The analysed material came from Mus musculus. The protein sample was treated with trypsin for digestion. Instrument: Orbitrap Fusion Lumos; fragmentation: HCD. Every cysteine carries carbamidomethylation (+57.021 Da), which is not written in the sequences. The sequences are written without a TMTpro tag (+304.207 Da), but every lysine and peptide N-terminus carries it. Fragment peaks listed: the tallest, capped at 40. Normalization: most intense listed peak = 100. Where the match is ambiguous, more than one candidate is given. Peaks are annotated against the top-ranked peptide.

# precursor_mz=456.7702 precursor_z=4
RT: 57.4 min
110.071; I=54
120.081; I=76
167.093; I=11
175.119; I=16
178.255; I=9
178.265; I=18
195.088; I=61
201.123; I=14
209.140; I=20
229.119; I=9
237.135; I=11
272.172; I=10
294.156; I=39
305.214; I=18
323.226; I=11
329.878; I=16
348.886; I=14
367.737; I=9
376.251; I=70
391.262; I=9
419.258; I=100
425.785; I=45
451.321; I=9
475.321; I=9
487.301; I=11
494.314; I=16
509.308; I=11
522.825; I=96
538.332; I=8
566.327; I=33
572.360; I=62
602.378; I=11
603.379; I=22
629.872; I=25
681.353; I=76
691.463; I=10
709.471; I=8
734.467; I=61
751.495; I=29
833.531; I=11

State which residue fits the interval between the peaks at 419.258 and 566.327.
The spacing comes out at 147.069. That corresponds to phenylalanine (F), residue mass 147.068.

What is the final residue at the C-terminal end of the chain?
Arginine, i.e. R.

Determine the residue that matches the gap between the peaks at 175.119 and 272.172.
Gap 97.053: proline (P), residue mass 97.053.

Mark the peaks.
ion	m/z
y1 +R	175.119
y2 +P	272.172
y6	751.495
y6(2+)	376.251
y7(2+) +V	425.785
y8(2+) +H	494.314
y8(3+)	329.878
y9(2+) +G	522.825
y9(3+)	348.886
y10(2+) +V	572.360
y11(2+) +D	629.872
b1 +N	419.258
b2 +F	566.327
b3 +D	681.353
y6-NH3	734.467
y6-NH3(2+)	367.737
y7-NH3	833.531
a1	391.262
a2	538.332
int. GH-CO	167.093
int. GH	195.088
int. HV-CO	209.140
int. HV	237.135
int. VGH	294.156
immonium H	110.071
immonium F	120.081
tag ion	305.214

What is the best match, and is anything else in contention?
{"NFDVGHVPIRLPR": "almost certain"}